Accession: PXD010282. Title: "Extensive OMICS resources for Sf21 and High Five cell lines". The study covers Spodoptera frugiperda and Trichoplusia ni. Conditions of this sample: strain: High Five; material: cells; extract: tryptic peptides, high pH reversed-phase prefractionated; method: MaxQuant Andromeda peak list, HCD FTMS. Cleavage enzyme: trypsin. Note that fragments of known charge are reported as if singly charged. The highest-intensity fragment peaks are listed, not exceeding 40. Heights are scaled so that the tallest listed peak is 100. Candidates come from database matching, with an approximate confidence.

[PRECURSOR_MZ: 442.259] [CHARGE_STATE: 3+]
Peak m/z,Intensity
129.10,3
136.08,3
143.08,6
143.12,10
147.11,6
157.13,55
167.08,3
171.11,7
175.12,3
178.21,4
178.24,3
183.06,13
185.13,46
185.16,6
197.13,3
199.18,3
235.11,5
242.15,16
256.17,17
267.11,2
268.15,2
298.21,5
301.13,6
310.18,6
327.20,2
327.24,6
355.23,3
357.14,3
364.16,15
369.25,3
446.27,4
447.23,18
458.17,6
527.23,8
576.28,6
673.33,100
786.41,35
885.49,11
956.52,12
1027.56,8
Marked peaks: y1 (147.11) | y2 (310.18) | y3 (447.23) | y4 (576.28) | y5 (673.33) | y6 (786.41) | y7 (885.49) | y8 (956.52) | y9 (1027.56) | b2 (185.13) | b3 (298.21) | b4 (369.25) | y1-H2O (129.10) | a2 (157.13) | internal AA (143.08) | internal AV-CO (143.12) | internal AV (171.11) | internal AAV (242.15) | internal LAA (256.17) | internal EH (267.11) | internal HY (301.13) | internal LAAV (355.23) | internal PEH (364.16) | internal PEHY (527.23) | imm Y (136.08)
Putative peptide: ALLAAVLPEHYK (confidence 99%)
Calculated mass: 1323.7551 Da; Matched intensity: 86%; Bonds covered: 10 of 11; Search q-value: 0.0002; Protein's organism: Trichoplusia ni; Neutral mass: 1323.755 Da; Residues whose order the peaks leave open: A1-L2